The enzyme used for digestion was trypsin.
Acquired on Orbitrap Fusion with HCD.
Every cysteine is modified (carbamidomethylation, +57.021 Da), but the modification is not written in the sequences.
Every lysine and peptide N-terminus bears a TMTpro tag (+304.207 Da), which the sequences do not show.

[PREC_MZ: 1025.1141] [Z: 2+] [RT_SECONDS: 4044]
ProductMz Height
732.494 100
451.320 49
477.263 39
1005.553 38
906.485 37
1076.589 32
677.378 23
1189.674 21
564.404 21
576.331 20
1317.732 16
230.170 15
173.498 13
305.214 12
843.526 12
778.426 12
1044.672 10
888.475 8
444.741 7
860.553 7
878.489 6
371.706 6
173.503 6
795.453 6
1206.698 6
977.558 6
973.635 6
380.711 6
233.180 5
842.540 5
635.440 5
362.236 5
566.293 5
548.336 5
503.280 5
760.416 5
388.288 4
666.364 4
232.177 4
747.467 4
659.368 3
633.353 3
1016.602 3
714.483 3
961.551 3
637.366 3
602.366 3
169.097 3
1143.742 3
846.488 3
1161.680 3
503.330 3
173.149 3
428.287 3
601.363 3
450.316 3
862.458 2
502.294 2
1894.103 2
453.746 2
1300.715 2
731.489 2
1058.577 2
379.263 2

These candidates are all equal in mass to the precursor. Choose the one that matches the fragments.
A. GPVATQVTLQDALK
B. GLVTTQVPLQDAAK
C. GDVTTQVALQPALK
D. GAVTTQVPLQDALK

Best fit: C
Count the b and y ions that match: 4 for A, 3 for B, 18 for C and 5 for D.

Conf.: 0.99
What each peak is:
mz,ion
732.494,y4
451.320,y1
477.263,b2
1005.553,b7
906.485,b6
1076.589,b8
677.378,b4
1189.674,b9
564.404,y2
576.331,b3
1317.732,b10
305.214,tag ion
843.526,y5-NH3
778.426,b5
1044.672,y7
888.475,b6-H2O
860.553,y5
878.489,a6
977.558,a7
973.635,y6
635.440,y3
362.236,b1
548.336,a3
760.416,b5-H2O
659.368,b4-H2O
1016.602,precursor-NH3++
714.483,y4-H2O
169.097,int. PA
1143.742,y8
1161.680,a9
1300.715,b10-NH3
1058.577,b8-H2O